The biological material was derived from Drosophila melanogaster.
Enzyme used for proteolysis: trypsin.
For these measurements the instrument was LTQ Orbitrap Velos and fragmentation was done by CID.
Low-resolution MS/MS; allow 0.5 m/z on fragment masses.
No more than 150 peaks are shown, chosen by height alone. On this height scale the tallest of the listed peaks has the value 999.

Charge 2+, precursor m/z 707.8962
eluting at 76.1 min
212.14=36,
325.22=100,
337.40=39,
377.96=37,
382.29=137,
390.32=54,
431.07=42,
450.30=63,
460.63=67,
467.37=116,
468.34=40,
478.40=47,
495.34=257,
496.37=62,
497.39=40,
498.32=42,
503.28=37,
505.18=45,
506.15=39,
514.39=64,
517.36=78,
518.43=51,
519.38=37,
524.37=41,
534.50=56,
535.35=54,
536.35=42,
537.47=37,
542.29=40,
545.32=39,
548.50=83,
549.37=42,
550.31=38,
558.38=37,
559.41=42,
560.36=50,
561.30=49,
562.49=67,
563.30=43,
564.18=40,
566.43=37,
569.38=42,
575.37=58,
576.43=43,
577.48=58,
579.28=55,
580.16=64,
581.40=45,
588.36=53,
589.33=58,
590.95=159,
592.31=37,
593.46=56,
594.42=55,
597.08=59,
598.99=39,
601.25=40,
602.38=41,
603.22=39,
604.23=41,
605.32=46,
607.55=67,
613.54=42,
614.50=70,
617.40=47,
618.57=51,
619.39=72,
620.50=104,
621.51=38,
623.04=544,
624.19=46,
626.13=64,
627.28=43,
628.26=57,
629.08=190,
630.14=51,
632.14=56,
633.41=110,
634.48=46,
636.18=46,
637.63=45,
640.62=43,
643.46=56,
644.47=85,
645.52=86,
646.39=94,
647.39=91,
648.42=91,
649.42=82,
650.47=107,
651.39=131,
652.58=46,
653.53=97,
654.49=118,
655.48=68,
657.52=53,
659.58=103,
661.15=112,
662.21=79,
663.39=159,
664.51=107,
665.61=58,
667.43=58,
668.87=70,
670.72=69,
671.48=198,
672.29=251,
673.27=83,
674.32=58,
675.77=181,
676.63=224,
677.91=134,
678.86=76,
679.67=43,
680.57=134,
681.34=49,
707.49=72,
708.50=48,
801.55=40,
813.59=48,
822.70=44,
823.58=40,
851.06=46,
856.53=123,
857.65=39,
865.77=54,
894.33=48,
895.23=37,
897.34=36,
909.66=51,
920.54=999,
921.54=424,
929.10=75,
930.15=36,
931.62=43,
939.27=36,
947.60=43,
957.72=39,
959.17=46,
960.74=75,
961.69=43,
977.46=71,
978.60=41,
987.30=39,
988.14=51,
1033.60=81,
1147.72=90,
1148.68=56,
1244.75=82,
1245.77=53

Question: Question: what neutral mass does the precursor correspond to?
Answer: By the relation M = (m/z − 1.00728) × 2, M is 1413.778 Da.

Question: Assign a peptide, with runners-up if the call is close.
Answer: [+57.0215]-IPNIPFQM[+15.9949]LLR (0.85)

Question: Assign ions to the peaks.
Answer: 548.50 [y4] | 676.63 [y5] | 920.54 [y7] | 1033.60 [y8] | 1147.72 [y9] | 1244.75 [y10] | 623.04 [y10^2] | 382.29 [b3] | 495.34 [b4] | 592.31 [b5] | 478.40 [b4-17] | 575.37 [b5-17] | 467.37 [a4] | 496.37 [b4+i] | 921.54 [y7+i] | 1148.68 [y9+i] | 1245.77 [y10+i]

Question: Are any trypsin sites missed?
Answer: Count: 0.

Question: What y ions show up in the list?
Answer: y4, y5, y7, y8, y9 and y10.

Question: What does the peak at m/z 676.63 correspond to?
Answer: The annotation at m/z 676.63 is y5, which stands for the last 5 residues (QMLLR), charge 1+.